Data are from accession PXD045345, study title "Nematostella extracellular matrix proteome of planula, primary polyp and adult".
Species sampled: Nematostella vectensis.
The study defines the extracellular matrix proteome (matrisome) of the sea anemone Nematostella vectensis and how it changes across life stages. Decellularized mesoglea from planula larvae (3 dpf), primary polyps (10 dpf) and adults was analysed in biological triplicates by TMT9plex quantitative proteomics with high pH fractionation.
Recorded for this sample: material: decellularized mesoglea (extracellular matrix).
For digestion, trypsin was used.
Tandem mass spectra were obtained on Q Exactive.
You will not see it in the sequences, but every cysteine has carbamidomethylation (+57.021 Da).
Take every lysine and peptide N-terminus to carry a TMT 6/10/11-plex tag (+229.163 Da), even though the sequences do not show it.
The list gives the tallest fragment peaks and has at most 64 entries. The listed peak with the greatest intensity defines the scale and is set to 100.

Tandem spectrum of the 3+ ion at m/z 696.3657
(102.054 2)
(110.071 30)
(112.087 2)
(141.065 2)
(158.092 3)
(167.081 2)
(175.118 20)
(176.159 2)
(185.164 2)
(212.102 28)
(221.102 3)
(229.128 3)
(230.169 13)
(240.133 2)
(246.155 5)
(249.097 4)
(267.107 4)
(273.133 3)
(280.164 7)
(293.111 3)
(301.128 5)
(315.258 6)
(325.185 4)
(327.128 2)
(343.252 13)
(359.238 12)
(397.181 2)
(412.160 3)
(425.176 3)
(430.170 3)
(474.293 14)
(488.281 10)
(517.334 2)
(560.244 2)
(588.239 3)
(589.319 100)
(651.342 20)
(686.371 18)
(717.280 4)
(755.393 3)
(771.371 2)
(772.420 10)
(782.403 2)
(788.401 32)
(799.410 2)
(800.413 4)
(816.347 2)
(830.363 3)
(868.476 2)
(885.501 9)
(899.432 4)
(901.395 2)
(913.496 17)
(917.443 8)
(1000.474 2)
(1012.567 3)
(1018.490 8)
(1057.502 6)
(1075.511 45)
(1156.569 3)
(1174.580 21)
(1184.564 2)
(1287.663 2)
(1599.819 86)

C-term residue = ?
Arginine, written R.

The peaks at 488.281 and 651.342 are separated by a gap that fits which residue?
With a residue mass of 163.063, tyrosine (Y) matches the gap of 163.061.

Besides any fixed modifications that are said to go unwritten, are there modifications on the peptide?
No, there is none to report.

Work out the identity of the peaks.
175.118 = y(1) | 246.155 = y(2) | 359.238 = y(3) | 488.281 = y(4) | 651.342 = y(5) | 788.401 = y(6) | 917.443 = y(7) | 1018.490 = y(8) | 1075.511 = y(9) | 1174.580 = y(10) | 1287.663 = y(11) | 343.252 = b(1) | 474.293 = b(2) | 589.319 = b(3) | 686.371 = b(4) | 800.413 = b(5) | 913.496 = b(6) | 1012.567 = b(7) | 158.092 = y(1)-NH3 | 229.128 = y(2)-NH3 | 771.371 = y(6)-NH3 | 899.432 = y(7)-H2O | 1000.474 = y(8)-H2O | 1057.502 = y(9)-H2O | 1156.569 = y(10)-H2O | 782.403 = b(5)-H2O | 315.258 = a(1) | 772.420 = a(5) | 885.501 = a(6) | 212.102 = internal PN | 249.097 = internal EH-H2O | 267.107 = internal EH | 273.133 = internal HY-CO | 293.111 = internal YE | 301.128 = internal HY | 325.185 = internal PNI | 327.128 = internal DPN | 412.160 = internal EHY-H2O | 425.176 = internal GTEH | 430.170 = internal EHY | 102.054 = imm E | 110.071 = imm H | 112.087 = imm R-NH3 | 230.169 = tag ion

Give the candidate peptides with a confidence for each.
IMDPNIVGTEHYEIAR
Confidence in the match: almost certain

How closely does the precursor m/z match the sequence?
Computed m/z 696.3646, giving +1.6 ppm error.

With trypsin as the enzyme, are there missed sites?
There are none.

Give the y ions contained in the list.
y1, y2, y3, y4, y5, y6, y7, y8, y9, y10 and y11.

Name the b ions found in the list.
b1, b2, b3, b4, b5, b6 and b7.